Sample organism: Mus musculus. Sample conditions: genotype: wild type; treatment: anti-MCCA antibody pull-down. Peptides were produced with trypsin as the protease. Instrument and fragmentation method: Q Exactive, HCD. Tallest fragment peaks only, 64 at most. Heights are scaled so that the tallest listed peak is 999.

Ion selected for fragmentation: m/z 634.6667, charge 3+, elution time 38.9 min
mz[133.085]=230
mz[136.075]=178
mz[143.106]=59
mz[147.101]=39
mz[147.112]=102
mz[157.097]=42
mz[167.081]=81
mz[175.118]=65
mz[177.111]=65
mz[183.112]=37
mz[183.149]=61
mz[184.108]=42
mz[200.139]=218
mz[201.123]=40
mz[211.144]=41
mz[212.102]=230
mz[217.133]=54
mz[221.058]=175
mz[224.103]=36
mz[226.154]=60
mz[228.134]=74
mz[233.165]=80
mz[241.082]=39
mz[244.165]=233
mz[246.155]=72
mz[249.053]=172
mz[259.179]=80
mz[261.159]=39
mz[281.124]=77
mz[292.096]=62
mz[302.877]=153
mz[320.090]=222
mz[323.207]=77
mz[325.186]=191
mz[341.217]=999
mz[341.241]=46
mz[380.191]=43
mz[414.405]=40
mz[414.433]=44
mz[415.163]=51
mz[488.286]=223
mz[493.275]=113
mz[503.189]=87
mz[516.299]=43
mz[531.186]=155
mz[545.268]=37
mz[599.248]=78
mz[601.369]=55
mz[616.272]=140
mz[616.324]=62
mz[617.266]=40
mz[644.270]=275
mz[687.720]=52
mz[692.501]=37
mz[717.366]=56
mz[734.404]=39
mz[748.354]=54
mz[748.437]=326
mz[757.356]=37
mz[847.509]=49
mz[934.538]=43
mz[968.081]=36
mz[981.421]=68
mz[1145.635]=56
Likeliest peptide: C[Trioxidation]PAPNLLGGPSVFIFPPK
Estimated probability: 0.85
Other contenders: something else, probability 0.15
Modifications: trioxidation on C1
Chemical formula: C89H136N20O24S
Calculated mass: 1900.9757 Da
Precursor error: +1.3 ppm
Observed mass: 1900.978 Da
Annotation:
* 147.112 = y1
* 184.108 = internal-PN-CO
* 200.139 = internal-NL-CO
* 212.102 = internal-PN
* 221.058 = a2
* 226.154 = y2-H2O
* 228.134 = internal-NL
* 233.165 = internal-FI-CO
* 244.165 = y2
* 249.053 = b2
* 261.159 = internal-FI
* 292.096 = a3
* 320.090 = b3
* 323.207 = y3-H2O
* 325.186 = internal-PNL
* 341.217 = y3
* 380.191 = internal-PAPN
* 488.286 = y4
* 493.275 = internal-PAPNL
* 503.189 = a5
* 516.299 = y9(2+)
* 531.186 = b5
* 601.369 = y5
* 616.272 = a6
* 644.270 = b6
* 748.437 = y6
* 757.356 = b7
* 847.509 = y7
* 934.538 = y8
* 1145.635 = y11